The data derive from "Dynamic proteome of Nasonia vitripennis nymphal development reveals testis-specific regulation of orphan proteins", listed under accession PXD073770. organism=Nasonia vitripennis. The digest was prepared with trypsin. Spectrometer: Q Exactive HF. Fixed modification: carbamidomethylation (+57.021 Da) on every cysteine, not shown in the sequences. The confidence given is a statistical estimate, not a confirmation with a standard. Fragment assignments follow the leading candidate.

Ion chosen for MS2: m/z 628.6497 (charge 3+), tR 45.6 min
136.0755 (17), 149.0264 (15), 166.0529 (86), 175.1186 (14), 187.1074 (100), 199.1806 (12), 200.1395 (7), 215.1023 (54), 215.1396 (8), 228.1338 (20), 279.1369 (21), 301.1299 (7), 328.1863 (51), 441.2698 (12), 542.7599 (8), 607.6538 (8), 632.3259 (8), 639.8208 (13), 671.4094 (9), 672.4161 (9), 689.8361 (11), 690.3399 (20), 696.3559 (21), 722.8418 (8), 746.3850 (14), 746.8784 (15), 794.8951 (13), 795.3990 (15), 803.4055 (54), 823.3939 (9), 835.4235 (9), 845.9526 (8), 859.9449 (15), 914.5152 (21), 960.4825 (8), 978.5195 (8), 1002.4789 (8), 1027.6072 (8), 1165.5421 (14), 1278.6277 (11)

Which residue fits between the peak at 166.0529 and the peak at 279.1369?
Observed difference: 113.0840. Matching residue: leucine or isoleucine (L/I). Residue mass: 113.0841.

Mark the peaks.
166.0529 [y1+], 279.1369 [y2+], 835.4235 [y13++], 215.1023 [b2+], 328.1863 [b3+], 441.2698 [b4+], 632.3259 [b10++], 689.8361 [b11++], 746.3850 [b12++], 803.4055 [b13++], 859.9449 [b14++], 215.1396 [y2-CH4SO+], 823.3939 [y7-CH4SO+], 794.8951 [b13-NH3++], 187.1074 [a2+], 200.1395 [internal-LN-CO], 228.1338 [internal-LN], 301.1299 [internal-YH], 136.0755 [Y immonium], 795.3990 [b13-NH3++ M+1]

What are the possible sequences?
DVLIYHKQEHDLNIM[+15.9949]
P(correct): 99%

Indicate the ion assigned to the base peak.
m/z 187.1074 corresponds to a2+, i.e. the first 2 residues (DV), charge 1+, minus CO.

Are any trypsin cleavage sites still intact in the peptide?
1 missed, following K7.